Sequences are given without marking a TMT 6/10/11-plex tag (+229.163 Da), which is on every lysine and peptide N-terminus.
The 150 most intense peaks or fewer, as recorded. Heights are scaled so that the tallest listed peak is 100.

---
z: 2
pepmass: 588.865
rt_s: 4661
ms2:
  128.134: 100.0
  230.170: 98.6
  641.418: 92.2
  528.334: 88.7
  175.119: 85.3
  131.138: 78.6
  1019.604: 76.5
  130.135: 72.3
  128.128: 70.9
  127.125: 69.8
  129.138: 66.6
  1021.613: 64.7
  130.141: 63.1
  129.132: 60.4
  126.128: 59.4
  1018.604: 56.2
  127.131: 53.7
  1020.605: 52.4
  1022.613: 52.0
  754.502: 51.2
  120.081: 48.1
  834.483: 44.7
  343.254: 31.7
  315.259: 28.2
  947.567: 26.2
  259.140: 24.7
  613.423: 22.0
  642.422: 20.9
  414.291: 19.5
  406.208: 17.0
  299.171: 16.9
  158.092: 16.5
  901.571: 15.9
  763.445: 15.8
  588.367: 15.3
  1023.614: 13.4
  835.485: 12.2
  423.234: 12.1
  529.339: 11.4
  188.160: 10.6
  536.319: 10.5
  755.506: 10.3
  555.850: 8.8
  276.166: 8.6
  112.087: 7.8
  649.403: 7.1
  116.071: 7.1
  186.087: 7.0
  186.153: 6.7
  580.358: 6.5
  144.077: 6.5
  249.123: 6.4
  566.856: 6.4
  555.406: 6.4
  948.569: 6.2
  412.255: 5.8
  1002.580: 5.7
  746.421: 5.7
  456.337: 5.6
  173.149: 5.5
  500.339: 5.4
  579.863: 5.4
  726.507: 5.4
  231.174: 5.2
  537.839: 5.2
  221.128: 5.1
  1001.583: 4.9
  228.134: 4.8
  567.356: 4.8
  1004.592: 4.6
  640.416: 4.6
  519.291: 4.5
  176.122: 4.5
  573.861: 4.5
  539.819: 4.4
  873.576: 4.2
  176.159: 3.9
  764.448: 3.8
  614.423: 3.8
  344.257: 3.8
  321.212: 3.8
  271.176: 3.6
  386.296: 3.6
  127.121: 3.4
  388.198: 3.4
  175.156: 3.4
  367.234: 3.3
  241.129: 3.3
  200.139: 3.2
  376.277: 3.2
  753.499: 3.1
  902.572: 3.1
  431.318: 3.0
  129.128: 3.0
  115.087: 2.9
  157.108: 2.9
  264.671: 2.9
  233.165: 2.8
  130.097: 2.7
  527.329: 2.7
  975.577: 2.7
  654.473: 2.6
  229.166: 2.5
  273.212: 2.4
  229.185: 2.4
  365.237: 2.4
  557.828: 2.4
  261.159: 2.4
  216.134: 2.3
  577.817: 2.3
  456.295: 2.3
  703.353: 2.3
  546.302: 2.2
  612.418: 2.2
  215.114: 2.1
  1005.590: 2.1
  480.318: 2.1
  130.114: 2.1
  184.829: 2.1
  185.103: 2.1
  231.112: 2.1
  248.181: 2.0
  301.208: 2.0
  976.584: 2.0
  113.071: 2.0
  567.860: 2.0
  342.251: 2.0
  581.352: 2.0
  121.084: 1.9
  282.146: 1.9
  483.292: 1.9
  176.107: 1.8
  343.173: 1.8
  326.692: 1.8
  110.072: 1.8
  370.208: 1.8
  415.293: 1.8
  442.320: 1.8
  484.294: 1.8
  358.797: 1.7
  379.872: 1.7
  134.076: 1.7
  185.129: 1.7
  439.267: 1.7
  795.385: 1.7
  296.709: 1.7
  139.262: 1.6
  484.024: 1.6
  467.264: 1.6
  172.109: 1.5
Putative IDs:
#1 LANILFTR, probability 98%
Modified residues: only the fixed ones | Formula: C52[13C]4H94N13[15N]O13 | Theoretical neutral mass: 1175.7229 Da | Matched intensity: 73% | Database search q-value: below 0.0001 | Order not shown by the fragments: none
Interpreted peaks:
112.087,Imm-R-NH3
120.081,Imm-F
121.084,Imm-F isotope
126.128,tag reporter
127.121,tag reporter
127.125,tag reporter
127.131,tag reporter
128.128,tag reporter
128.134,tag reporter
129.128,tag reporter
129.132,tag reporter
129.138,tag reporter
130.135,tag reporter
130.141,tag reporter
131.138,tag reporter
157.108,y1-H2O
158.092,y1-NH3
175.119,y1
176.122,y1 isotope
186.087,internal-AN
200.139,internal-NI-CO
221.128,internal-FT-CO
228.134,internal-NI
230.170,whole tag
231.112,internal-FT-H2O
231.174,whole tag isotope
233.165,internal-LF-CO
249.123,internal-FT
259.140,y2-NH3
261.159,internal-LF
276.166,y2
299.171,internal-ANI
315.259,a1
343.254,b1
344.257,b1 isotope
386.296,a2
406.208,y3-NH3
412.255,internal-ANIL
414.291,b2
415.293,b2 isotope
423.234,y3
500.339,a3
519.291,y4-NH3
528.334,b3
529.339,b3 isotope
536.319,y4
579.863,parent-H2O++
580.358,parent-NH3++
613.423,a4
614.423,a4 isotope
641.418,b4
642.422,b4 isotope
649.403,y5
726.507,a5
746.421,y6-NH3
754.502,b5
755.506,b5 isotope
763.445,y6
764.448,y6 isotope
834.483,y7
835.485,y7 isotope
873.576,a6
901.571,b6
902.572,b6 isotope

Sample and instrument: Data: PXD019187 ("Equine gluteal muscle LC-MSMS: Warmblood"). Species: Equus caballus. The study asks which molecular changes drive myofibrillar myopathy (MFM) in Warmblood horses. Gluteus medius biopsies from 5 MFM and 4 control Warmblood horses were profiled by TMT10 quantitative proteomics alongside a separate mRNA-seq dataset. Conditions of this sample: strain: Warmblood; material: gluteus medius muscle; mixed groups: myofibrillar myopathy and control horses in one TMT10 set; extract: RIPA buffer protein extract, tryptic peptides. The enzyme used for digestion was trypsin. The instrument was Q Exactive HF.